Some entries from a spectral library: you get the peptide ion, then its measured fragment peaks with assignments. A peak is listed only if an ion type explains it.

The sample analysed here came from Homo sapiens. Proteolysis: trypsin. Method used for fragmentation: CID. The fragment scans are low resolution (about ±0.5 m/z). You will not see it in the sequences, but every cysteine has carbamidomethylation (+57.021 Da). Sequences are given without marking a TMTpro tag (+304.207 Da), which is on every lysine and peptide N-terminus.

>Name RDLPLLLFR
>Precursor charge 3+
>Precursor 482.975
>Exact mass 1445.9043
871.64 (35) = y7+
759.45 (18) = y6+ M+1
758.53 (50) = y6+
672.42 (27) = b3-NH3+
636.86 (33) = b8++
563.30 (73) = b7++
559.30 (27) = b2-NH3+
506.81 (33) = b6++
435.30 (21) = y3+
288.68 (100) = b2++
175.14 (18) = y1+
Estimated confidence: very strong

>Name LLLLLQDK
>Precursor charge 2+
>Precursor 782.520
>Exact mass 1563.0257
1147.69 (13) = y7+ M+1
1146.78 (57) = y7+
1114.69 (22) = b7+ M+1
1113.79 (78) = b7+
1033.68 (48) = y6+
998.72 (30) = b6+
920.60 (73) = y5+
871.64 (18) = b5+ M+1
870.64 (60) = b5+
807.53 (87) = y4+
773.46 (22) = prec-H2O++
758.53 (16) = b4+ M+1
757.55 (79) = b4+
694.44 (46) = y3+
644.51 (85) = b3+
566.34 (34) = y2+
531.39 (52) = b2+
452.27 (14) = y1+ M+1
451.36 (100) = y1+
418.37 (57) = b1+
Estimated confidence: very strong

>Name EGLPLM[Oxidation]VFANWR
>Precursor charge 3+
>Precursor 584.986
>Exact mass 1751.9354
962.44 (4) = b6+ M+1
961.52 (12) = b6+
940.45 (4) = y7+ M+1
939.49 (14) = y7+
815.41 (5) = b5+ M+1
814.51 (16) = b5+
793.49 (12) = y6+ M+1
792.46 (32) = y6+
789.93 (8) = b11++
694.32 (15) = y5+ M+1
693.39 (48) = y5+
639.84 (11) = b9++
604.40 (100) = b3+ or b8++
575.32 (48) = y9++
547.27 (6) = y4+ M+1
546.33 (27) = y4+
530.82 (38) = b7++
481.30 (65) = b6++
475.26 (17) = y3+
470.25 (14) = y7++
457.25 (3) = y3-H2O+
407.77 (12) = b5++
396.73 (5) = y6++
361.19 (9) = y2+
Estimated confidence: very strong

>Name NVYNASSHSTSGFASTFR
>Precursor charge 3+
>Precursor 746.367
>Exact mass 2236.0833
1061.49 (73) = y10+ M+1
1060.48 (100) = y10+
1040.50 (79) = b7+
1022.48 (31) = b7-H2O+
974.39 (45) = y9+ M+1
973.48 (71) = y9+
953.39 (31) = b6+
873.35 (24) = y8+ M+1
872.37 (53) = y8+
866.42 (30) = b5+
786.38 (22) = y7+ M+1
785.37 (38) = y7+
740.58 (28) = prec-H2O+++
729.30 (28) = y6+ M+1
728.41 (63) = y6+
681.37 (24) = b3+
674.29 (27) = b10-H2O++
632.76 (62) = b9++
599.24 (21) = y11++
589.25 (32) = b8++
581.35 (27) = y5+
518.27 (30) = b2+
Estimated confidence: very strong